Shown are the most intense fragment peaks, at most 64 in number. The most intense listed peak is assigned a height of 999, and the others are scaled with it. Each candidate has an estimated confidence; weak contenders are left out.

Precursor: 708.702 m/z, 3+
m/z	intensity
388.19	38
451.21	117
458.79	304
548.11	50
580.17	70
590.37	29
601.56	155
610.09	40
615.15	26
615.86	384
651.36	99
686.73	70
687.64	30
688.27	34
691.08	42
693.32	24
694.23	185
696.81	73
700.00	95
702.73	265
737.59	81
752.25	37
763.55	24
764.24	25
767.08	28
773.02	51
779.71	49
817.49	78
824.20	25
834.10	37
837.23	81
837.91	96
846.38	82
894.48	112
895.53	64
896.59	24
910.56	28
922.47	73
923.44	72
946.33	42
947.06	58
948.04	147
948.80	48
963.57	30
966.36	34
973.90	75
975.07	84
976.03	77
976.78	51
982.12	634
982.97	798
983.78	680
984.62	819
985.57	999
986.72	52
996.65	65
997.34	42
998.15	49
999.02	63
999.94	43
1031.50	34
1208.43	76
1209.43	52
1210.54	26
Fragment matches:
y1: 451.21
y3: 651.36
y6: 894.48
y7: 1031.50
y9++: 601.56
y12++: 767.08
y13++: 817.49
b4: 693.32
b9++: 615.86
b12++: 737.59
b14++: 837.23
precursor-H2O+++: 702.73
y6 M+1: 895.53
Possible peptides:
- [TMTpro]-GETTTEAVDAATAEK[TMTpro] + a sodium ion in place of a proton (+21.982 Da) (site open)	tentative
Measured neutral mass: 2123.084 Da

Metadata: Sampled organism(s): Mus musculus. The study asks how acute loss of H3K4me3, induced by auxin-triggered degradation of the SET1/COMPASS subunit DPY30 in mouse embryonic stem cells, affects RNA polymerase II transcription. In this dataset the RNA polymerase II interactome is compared between DMSO-treated (0 h) and auxin-treated (8 h) DPY30-mAID cells, using RNA polymerase II and IgG immunoprecipitations quantified together by TMTpro multiplexing. Sample details: strain: E14 embryonic stem cells, DPY30-mAID; material: cells; extract: immunoprecipitate; mixed conditions: vehicle (DMSO) 0 h and auxin 8 h; anti-RNA polymerase II and IgG control pull-downs. Protease: trypsin. Instrument used: Orbitrap Fusion Lumos. Fragmentation used: CID. MS2 resolution: low (0.5 m/z tolerance).